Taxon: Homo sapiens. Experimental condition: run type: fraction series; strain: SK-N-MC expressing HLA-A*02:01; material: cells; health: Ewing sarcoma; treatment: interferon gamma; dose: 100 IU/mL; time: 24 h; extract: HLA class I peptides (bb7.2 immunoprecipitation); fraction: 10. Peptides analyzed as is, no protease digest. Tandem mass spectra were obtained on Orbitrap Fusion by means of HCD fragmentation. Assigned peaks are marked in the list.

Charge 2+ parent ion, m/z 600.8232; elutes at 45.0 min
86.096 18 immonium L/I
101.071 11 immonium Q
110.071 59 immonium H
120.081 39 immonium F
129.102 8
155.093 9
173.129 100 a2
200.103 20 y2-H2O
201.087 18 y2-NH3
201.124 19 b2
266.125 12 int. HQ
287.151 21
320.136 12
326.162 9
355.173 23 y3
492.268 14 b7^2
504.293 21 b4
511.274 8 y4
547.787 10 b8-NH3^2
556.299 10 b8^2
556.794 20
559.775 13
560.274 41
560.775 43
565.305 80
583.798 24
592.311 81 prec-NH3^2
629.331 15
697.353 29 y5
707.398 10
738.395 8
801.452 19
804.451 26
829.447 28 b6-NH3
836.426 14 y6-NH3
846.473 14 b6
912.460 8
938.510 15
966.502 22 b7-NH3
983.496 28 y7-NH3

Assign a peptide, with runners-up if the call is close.
SLFRWRHQA
Estimated probability: 0.99

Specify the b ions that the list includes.
b2, b4, b6, b7 and b8.

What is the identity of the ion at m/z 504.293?
m/z 504.293, ion b4, the first 4 residues (SLFR), charge 1+.